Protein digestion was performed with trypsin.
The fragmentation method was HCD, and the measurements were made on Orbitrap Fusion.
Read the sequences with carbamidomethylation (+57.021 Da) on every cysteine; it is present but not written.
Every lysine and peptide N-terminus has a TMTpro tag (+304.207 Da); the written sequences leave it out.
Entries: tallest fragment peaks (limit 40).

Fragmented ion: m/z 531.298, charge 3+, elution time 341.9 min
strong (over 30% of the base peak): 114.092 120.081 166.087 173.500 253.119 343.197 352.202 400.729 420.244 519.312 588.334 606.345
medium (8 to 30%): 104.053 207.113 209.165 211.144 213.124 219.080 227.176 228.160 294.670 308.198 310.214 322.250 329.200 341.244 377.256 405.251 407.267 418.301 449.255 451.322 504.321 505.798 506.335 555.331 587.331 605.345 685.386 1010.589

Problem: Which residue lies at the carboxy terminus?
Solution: That is phenylalanine (F).

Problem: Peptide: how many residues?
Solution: It contains 12 residues.

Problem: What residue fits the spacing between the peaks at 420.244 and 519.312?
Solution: The gap amounts to 99.068; the matching residue is valine (V) at residue mass 99.068.

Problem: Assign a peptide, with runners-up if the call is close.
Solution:
1. DVSPPPLVVMSF [99%]

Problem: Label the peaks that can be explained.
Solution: imm(M) = 104.053, imm(F) = 120.081, y1 = 166.087, internal PL = 211.144, internal MS = 219.080, y2 = 253.119, internal PPL = 308.198, internal PLV = 310.214, internal PPPL = 405.251, internal PPLV = 407.267, b1 = 420.244, internal PPPLV = 504.321, internal PPLVV = 506.335, b2 = 519.312, b3-H2O = 588.334, b3 = 606.345, b4-H2O = 685.386, b7 = 1010.589

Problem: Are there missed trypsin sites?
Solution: No missed sites.

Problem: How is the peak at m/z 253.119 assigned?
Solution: m/z 253.119 = y2; the last 2 residues (SF), charge 1+.

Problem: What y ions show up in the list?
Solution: y1 and y2.

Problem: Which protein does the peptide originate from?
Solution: DNA polymerase alpha catalytic subunit (Pola1, P33609), residues 535 to 546.